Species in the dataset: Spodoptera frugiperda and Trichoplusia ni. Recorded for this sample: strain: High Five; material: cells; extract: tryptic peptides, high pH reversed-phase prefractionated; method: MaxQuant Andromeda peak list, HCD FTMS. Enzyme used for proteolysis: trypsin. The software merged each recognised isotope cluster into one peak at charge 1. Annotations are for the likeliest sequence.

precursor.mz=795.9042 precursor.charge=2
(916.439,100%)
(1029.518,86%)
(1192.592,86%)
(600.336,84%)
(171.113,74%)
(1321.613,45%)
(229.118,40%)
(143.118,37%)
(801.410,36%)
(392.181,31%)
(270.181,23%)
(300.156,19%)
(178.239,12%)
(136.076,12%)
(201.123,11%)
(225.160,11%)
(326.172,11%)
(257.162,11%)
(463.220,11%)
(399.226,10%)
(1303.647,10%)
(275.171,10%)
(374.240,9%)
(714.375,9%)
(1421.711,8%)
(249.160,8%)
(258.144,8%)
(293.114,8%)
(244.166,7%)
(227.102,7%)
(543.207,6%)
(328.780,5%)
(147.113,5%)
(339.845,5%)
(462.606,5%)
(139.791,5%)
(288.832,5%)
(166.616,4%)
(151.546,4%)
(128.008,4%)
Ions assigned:
y8: 916.439
y9: 1029.518
y10: 1192.592
y5: 600.336
b2: 171.113
y11: 1321.613
internal-VE: 229.118
a2: 143.118
y7: 801.410
internal-VEY: 392.181
b3: 270.181
internal-AVE: 300.156
immonium Y: 136.076
internal-VE-CO: 201.123
internal-PEV: 326.172
y2-H2O: 257.162
internal-AVEY: 463.220
b4: 399.226
y2: 275.171
y3: 374.240
y6: 714.375
y2-NH3: 258.144
internal-EY: 293.114
internal-PE: 227.102
y1: 147.113
Candidate: VAVEYLDSNPEVQK [0.99]
Modified residues: none
Calculated mass: 1589.7937 Da
Bond coverage: 11 of 13
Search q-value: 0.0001
Measured neutral mass: 1589.794 Da
Order not shown by the fragments: V1-A2, P10-E11